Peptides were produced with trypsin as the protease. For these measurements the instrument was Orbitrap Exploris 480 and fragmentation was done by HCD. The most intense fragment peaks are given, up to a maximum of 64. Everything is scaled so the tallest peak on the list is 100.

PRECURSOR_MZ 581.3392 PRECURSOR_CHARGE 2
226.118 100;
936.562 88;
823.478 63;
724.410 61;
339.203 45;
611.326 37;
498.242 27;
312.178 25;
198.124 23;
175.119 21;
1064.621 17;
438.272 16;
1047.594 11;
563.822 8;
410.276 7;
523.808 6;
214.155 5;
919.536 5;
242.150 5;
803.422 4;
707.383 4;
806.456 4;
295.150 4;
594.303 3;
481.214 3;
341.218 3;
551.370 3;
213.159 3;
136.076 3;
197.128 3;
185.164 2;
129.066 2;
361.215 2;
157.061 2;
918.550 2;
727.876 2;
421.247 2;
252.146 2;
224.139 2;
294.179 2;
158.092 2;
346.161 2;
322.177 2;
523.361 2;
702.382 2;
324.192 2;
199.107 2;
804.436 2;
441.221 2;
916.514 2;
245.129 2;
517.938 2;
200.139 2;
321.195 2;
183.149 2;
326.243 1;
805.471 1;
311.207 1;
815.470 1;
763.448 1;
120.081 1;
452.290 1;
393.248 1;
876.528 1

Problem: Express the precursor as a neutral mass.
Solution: Evaluating 2 × (m/z − 1.00728) gives 1160.664 Da.

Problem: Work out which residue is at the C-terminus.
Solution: R, that is, arginine.

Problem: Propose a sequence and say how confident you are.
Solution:
1. PQLVILGEHR - 99%

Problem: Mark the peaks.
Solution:
y1-NH3	158.092
y1	175.119
internal LV-CO	185.164
a2	198.124
internal LV	213.159
internal QL-CO	214.155
b2	226.118
internal QL	242.150
y2-NH3	295.150
a3	311.207
y2	312.178
b3-H2O	321.195
b3-NH3	322.177
internal LVI	326.243
b3	339.203
internal QLV	341.218
a4	410.276
b4-NH3	421.247
b4	438.272
y3	441.221
y4-NH3	481.214
y4	498.242
y9-H2O 2+	523.808
y5-NH3	594.303
y5	611.326
y6-NH3	707.383
y6	724.410
y7-H2O	805.471
y7-NH3	806.456
y7	823.478
y8-H2O	918.550
y8-NH3	919.536
y8	936.562
y9-NH3	1047.594
y9	1064.621

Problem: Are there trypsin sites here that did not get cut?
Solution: There are none.

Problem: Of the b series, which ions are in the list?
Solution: b2, b3 and b4.